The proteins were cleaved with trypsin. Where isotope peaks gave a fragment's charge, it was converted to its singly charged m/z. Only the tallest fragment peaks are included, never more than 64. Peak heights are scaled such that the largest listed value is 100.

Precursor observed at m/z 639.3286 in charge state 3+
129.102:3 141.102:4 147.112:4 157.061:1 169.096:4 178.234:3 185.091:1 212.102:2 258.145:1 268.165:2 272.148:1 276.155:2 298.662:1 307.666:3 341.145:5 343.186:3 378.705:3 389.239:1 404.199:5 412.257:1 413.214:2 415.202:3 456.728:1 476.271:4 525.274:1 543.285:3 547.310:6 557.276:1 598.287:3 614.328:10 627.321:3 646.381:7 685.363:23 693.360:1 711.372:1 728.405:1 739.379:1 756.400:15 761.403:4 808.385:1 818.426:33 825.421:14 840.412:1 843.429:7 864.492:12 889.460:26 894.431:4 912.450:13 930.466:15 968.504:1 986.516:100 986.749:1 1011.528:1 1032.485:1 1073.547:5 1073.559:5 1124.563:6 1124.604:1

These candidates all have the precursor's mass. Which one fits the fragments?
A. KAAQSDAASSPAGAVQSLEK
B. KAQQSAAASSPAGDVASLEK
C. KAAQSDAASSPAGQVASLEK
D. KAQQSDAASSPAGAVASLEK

(B)

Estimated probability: 0.99
Peaks accounted for: {"147.112": "y1+", "276.155": "y2+", "389.239": "y3+", "476.271": "y4+", "547.310": "y5+", "646.381": "y6+", "761.403": "y7+", "818.426": "y8+", "889.460": "y9+", "986.516": "y10+", "1073.547": "y11+", "894.431": "y19++", "543.285": "b5+", "272.148": "b5++", "614.328": "b6+", "307.666": "b6++", "685.363": "b7+", "343.186": "b7++", "756.400": "b8+", "378.705": "b8++", "843.429": "b9+", "930.466": "b10+", "129.102": "y1-H2O+", "258.145": "y2-H2O+", "968.504": "y10-H2O+", "525.274": "b5-H2O+", "298.662": "b6-H2O++", "739.379": "b8-NH3+", "825.421": "b9-H2O+", "413.214": "b9-H2O++", "912.450": "b10-H2O+", "456.728": "b10-H2O++", "728.405": "a8+", "141.102": "int(PA-CO)", "169.096": "int(PA)", "185.091": "int(SP)", "341.145": "int(PAGD)"}